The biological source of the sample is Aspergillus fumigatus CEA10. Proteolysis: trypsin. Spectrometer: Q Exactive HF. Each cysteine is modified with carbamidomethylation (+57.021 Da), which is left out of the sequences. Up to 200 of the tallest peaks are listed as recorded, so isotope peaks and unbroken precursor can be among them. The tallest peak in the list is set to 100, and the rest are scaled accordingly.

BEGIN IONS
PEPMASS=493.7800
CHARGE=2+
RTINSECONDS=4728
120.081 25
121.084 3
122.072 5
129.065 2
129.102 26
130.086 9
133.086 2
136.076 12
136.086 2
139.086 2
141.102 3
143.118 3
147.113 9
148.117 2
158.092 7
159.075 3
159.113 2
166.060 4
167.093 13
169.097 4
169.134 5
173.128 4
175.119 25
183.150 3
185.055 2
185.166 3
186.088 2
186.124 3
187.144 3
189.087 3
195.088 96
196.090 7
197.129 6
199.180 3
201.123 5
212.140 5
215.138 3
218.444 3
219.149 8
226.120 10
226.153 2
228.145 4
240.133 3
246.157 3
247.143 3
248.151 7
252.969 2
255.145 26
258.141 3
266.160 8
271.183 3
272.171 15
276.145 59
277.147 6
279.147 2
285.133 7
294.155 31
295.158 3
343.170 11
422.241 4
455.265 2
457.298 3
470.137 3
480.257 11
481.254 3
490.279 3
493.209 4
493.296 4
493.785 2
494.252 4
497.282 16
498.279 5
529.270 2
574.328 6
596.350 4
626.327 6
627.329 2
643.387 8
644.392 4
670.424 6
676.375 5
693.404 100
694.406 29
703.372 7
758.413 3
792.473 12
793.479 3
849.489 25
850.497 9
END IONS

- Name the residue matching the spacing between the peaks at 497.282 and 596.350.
  A residue mass of 99.068, that of valine (V), matches the observed gap of 99.068.

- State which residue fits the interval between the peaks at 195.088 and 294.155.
  Peak-to-peak difference 99.067; matches valine (V), residue mass 99.068.

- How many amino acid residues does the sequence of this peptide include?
  It contains 9 residues.

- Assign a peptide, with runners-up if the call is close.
  HGVPVPQPR
Chance of being right: 99%
Runners-up: n/a

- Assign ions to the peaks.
  y1 175.119, y2 272.171, y4 497.282, y5 596.350, y6 693.404, y7 792.473, y8 849.489, b2 195.088, b3 294.155, b5 490.279, y1-NH3 158.092, y2-NH3 255.145, y4-NH3 480.257, y6-NH3 676.375, b3-H2O 276.145, a2 167.093, a3 266.160, int VP-CO 169.134, int VP 197.129, int PQ 226.120, int PVPQ 422.241, b2+i 196.090, b3-H2O+i 277.147, b3+i 295.158, y6+i 694.406, y7+i 793.479, y8+i 850.497